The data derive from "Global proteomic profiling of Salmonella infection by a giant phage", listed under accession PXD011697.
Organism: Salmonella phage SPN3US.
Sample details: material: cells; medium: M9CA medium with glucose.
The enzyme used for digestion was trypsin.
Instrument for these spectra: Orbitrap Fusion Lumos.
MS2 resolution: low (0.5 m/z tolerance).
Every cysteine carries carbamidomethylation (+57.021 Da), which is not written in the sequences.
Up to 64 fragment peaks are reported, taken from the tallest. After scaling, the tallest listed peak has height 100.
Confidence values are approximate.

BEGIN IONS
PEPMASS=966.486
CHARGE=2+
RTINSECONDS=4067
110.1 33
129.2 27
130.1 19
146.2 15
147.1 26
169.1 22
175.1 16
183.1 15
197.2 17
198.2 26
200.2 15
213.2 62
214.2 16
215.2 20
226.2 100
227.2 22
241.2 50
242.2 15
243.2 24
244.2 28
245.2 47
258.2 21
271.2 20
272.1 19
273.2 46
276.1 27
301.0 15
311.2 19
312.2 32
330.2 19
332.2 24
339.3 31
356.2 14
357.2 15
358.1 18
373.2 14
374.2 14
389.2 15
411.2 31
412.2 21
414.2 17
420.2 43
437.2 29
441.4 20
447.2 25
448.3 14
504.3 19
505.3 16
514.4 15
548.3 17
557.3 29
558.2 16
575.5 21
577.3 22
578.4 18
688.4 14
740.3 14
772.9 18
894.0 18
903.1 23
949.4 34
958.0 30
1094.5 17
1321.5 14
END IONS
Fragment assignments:
m/z 147.1: y1
m/z 276.1: y2
m/z 389.2: y3
m/z 504.3: y4
m/z 226.2: b2
m/z 339.3: b3
m/z 577.3: b5
m/z 129.2: y1-H2O
m/z 258.2: y2-H2O
m/z 198.2: a2
m/z 311.2: a3
m/z 110.1: imm(H)
Possible sequences:
1. [Delta:H(2)C(2)]-AQITHFFEHYKDLEK (prob. 55%)